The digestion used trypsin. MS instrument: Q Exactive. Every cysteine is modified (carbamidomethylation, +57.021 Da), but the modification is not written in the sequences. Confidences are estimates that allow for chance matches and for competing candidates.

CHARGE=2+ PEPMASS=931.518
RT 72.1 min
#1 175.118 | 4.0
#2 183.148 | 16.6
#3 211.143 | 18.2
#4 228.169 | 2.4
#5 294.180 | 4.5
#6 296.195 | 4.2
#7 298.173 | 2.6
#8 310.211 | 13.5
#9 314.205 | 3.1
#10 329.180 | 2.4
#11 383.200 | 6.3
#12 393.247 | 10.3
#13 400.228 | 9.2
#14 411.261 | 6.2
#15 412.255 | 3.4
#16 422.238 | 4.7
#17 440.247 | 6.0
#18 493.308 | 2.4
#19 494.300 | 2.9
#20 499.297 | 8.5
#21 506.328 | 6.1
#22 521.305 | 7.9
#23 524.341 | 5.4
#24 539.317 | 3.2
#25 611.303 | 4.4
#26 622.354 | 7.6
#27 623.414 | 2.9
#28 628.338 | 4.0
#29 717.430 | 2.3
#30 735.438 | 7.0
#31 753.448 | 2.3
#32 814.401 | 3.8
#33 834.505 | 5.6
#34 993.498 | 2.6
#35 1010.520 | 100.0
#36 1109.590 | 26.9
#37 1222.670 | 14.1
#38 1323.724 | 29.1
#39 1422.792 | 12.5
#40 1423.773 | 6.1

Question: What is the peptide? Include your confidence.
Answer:
  AGTPIVTLVPVGEEVPQR [0.99]

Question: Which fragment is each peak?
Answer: y1+ (175.118), y3+ (400.228), y4+ (499.297), y5+ (628.338), y7+ (814.401), y9+ (1010.520), y10+ (1109.590), y11+ (1222.670), y12+ (1323.724), y13+ (1422.792), b5+ (440.247), b6+ (539.317), b8+ (753.448), y3-NH3+ (383.200), y5-NH3+ (611.303), y9-NH3+ (993.498), b5-H2O+ (422.238), b6-H2O+ (521.305), b7-H2O+ (622.354), b8-H2O+ (735.438), b9-H2O+ (834.505), a5+ (412.255), int(PI-CO) (183.148), int(PI) (211.143), int(VPV) (296.195), int(PIV) (310.211), int(IVT) (314.205), int(TPIV) (411.261), int(PIVTL) (524.341), int(PIVTLV) (623.414)

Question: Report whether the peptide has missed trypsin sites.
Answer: No missed sites.

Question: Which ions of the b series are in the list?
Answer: b5, b6 and b8.

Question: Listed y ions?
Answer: y1, y3, y4, y5, y7, y9, y10, y11, y12 and y13.